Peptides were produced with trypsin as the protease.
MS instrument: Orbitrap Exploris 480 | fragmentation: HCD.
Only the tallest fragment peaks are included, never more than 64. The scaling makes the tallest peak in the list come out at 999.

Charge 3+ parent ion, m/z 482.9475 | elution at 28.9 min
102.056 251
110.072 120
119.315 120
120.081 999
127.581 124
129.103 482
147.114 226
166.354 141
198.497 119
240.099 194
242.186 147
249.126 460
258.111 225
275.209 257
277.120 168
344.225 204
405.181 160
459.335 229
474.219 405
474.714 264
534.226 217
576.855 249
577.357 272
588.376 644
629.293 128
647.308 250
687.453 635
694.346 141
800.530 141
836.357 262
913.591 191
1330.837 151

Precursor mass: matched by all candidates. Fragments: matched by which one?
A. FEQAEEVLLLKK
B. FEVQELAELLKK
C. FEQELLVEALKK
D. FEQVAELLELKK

Option: C; peptide: FEQELLVEALKK. Matches (b and y ions) = 4 for A, 3 for B, 11 for C and 4 for D.

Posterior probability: 99%
Annotated peaks: {"147.114": "y1", "275.209": "y2", "459.335": "y4", "588.376": "y5", "687.453": "y6", "344.225": "y6++", "800.530": "y7", "277.120": "b2", "405.181": "b3", "534.226": "b4", "647.308": "b5", "129.103": "y1-H2O", "576.855": "y10-H2O++", "577.357": "y10-NH3++", "629.293": "b5-H2O", "249.126": "a2", "240.099": "int(EQ-H2O)", "242.186": "int(LK)", "258.111": "int(EQ)", "102.056": "immonium E", "120.081": "immonium F"}